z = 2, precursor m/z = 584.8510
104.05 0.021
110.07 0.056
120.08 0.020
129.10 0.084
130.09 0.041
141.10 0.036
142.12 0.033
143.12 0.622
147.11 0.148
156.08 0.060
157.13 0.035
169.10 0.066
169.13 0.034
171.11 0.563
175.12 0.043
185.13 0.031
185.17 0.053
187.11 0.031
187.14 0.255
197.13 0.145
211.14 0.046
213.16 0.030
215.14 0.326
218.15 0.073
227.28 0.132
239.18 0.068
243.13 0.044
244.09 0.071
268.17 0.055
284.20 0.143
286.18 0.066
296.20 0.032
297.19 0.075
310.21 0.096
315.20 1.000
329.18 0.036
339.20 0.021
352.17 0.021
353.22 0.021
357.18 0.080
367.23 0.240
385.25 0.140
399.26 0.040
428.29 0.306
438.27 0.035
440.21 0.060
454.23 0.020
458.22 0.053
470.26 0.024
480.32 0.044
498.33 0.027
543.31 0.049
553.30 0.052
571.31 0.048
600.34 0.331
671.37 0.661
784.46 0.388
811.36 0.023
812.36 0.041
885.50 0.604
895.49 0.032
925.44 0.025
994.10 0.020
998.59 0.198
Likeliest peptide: AVITLAGDLPAK (possible) / AVITIAGDLPAK (possible)
Fragment assignments for the leading candidate:
  129.10 y1-H2O
  130.09 y1-NH3
  141.10 internal PA-CO
  143.12 a2
  147.11 y1
  157.13 internal LA-CO
  169.10 internal PA
  171.11 b2
  185.13 internal LA
  185.17 internal VI-CO
  187.14 internal IT-CO
  197.13 internal IT-H2O
  211.14 internal LP
  213.16 internal VI
  215.14 internal IT
  218.15 y2
  244.09 internal AGD
  268.17 internal TLA-H2O
  284.20 b3
  286.18 internal TLA
  297.19 y3-H2O
  315.20 y3
  357.18 internal LAGD
  367.23 b4-H2O
  385.25 b4
  399.26 internal ITLA
  428.29 y4
  480.32 b5-H2O
  498.33 b5
  543.31 y5
  600.34 y6
  671.37 y7
  784.46 y8
  885.50 y9
  998.59 y10

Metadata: Peptides were produced with trypsin as the protease. The method of fragmentation was HCD.